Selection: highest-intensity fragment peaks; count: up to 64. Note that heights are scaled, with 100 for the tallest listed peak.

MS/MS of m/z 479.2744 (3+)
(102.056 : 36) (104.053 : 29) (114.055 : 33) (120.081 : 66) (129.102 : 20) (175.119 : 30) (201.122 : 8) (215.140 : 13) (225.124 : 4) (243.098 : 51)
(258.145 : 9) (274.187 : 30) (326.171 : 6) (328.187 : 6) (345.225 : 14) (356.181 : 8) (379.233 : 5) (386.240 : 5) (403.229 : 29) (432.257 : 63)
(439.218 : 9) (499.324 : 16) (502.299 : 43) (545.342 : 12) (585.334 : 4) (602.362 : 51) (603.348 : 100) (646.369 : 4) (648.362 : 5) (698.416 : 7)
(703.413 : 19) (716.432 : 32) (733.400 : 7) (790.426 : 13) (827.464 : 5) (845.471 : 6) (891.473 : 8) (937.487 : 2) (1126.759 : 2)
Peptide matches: {"KSGLLFGMGLSGIR": "99%"}
Formula: C64H110N18O17S
Explained intensity: 44%
Bonds covered: 9 of 13
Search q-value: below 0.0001
Organism: Mus musculus
Order not shown by the fragments: K1-L4, G12-I13
Matched peaks:
mz,ion
104.053,M immonium
120.081,F immonium
175.119,y1
201.122,int. LS
258.145,int. SGL
345.225,y3
386.240,b4
432.257,y4
499.324,b5
545.342,y5
585.334,y6-NH3
602.362,y6
703.413,b7
733.400,y7
790.426,y8
891.473,b9
937.487,y9

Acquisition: Sample: Mus musculus. Sample details: material: nuclear extract; extract: GFP-trap immunoprecipitate. Protease for the digest: trypsin. MS2 spectra: HCD, acquired on Q Exactive HF-X.